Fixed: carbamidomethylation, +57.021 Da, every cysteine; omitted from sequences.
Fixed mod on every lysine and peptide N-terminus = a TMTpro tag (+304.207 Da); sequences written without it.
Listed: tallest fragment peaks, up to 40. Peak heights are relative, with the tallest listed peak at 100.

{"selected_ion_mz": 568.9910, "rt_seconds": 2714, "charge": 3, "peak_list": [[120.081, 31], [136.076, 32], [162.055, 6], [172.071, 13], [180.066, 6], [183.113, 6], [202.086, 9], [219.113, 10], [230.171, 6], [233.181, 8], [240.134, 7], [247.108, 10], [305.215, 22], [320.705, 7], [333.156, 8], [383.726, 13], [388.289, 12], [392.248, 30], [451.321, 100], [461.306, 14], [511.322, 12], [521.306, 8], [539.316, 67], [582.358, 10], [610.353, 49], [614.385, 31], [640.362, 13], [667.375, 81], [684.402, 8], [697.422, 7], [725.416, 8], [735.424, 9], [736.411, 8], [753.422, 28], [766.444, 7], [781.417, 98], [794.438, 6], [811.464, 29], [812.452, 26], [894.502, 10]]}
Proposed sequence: SFAGNLNT[-18.0106]YK
Reliability: 0.90
Theoretical neutral mass: 1703.9492 Da; Mass error: +1.2 ppm; Matched intensity: 79%; Backbone bonds with an ion: 9 of 9; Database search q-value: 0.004; Species: Homo sapiens; Neutral mass: 1703.951 Da; Stretches of unproven order: none
Identified fragments: {"451.321": "y1 +K", "614.385": "y2 +Y", "697.422": "y3 +T[-18.0106]", "811.464": "y4 +N", "392.248": "b1 +S", "539.316": "b2 +F", "610.353": "b3 +A", "667.375": "b4 +G", "781.417": "b5 +N", "894.502": "b6 +L", "794.438": "y4-NH3", "521.306": "b2-H2O", "511.322": "a2", "582.358": "a3", "753.422": "a5", "172.071": "int GN", "219.113": "int FA", "247.108": "int T[-18.0106]Y", "120.081": "imm(F)", "136.076": "imm(Y)", "305.215": "whole tag"}

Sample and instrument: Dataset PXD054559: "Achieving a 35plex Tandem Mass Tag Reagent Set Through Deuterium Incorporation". This sample is of Homo sapiens origin. Conditions of this sample: material: cells. Digestion: trypsin. Fragmented by HCD.